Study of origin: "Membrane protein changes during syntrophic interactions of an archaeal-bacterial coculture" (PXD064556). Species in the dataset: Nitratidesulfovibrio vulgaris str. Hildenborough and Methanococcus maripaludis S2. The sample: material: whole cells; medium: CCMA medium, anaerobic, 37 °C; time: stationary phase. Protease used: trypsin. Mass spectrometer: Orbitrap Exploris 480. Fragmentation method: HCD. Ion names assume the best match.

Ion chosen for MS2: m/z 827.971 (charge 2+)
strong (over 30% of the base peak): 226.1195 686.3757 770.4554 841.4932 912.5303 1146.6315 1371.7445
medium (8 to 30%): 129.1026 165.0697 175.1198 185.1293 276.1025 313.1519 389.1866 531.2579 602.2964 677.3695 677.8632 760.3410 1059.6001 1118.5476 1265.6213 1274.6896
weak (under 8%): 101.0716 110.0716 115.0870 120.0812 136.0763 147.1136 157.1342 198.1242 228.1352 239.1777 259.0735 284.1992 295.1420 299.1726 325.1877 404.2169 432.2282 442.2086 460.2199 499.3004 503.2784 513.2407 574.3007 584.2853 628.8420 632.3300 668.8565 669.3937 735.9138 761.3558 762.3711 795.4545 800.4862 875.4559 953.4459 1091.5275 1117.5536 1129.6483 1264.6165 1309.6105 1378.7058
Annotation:
m/z 175.1198: y1+ +R
m/z 770.4554: y7+
m/z 841.4932: y8+ +A
m/z 912.5303: y9+ +A
m/z 1059.6001: y10+ +F
m/z 1146.6315: y11+ +S
m/z 1274.6896: y12+ +Q
m/z 1371.7445: y13+ +P
m/z 686.3757: y13++
m/z 735.9138: y14++ +V
m/z 185.1293: b2+ +LA
m/z 284.1992: b3+ +V
m/z 628.8420: y12-H2O++
m/z 677.3695: y13-H2O++
m/z 677.8632: y13-NH3++
m/z 157.1342: a2+
m/z 198.1242: internal PQ-CO
m/z 226.1195: internal PQ
m/z 295.1420: internal PQS-H2O
m/z 313.1519: internal PQS
m/z 325.1877: internal VPQ
m/z 460.2199: internal PQSF
m/z 531.2579: internal PQSFA
m/z 602.2964: internal PQSFAA
m/z 101.0716: Q immonium
m/z 120.0812: F immonium
First choice: LAVPQSFAAPGTQIVR [firm, 99%]
Modifications: none
Matched intensity: 74%
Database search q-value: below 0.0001
Residues the ladder does not order: L1-A2, P10-V15